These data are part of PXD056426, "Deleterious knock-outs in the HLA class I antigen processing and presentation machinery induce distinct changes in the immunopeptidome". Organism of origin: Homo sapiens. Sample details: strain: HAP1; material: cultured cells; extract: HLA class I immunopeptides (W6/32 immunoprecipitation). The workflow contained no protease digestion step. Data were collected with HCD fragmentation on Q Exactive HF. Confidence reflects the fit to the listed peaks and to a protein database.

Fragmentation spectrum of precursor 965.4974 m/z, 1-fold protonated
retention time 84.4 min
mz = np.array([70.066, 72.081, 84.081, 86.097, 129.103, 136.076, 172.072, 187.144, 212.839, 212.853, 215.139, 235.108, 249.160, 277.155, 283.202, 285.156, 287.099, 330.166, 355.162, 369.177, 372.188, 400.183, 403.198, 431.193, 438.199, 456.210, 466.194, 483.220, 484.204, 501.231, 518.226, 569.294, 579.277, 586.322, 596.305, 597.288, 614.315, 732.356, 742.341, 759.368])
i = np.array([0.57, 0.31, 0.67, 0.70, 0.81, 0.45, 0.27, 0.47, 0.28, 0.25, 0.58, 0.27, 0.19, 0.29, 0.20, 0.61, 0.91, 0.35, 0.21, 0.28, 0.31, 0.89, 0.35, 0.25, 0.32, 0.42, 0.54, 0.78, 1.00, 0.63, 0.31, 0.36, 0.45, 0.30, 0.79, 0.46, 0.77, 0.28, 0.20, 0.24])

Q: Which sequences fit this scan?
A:
1. TLDGNLYAV (confidence 0.99)

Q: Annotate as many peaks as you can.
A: [(72.081, "imm(V)"), (86.097, "imm(L/I)"), (136.076, "imm(Y)"), (172.072, "int GN"), (187.144, "a2"), (215.139, "b2"), (235.108, "int YA"), (249.160, "int LY-CO"), (277.155, "int LY"), (285.156, "int GNL"), (287.099, "int DGN"), (330.166, "b3"), (369.177, "b4-H2O"), (400.183, "int LDGN"), (483.220, "b5-H2O"), (484.204, "b5-NH3"), (501.231, "b5"), (586.322, "a6"), (596.305, "b6-H2O"), (597.288, "b6-NH3"), (614.315, "b6"), (759.368, "b7-H2O")]

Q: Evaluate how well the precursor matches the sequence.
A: Error in ppm: +3.7 (calculated m/z 965.4938).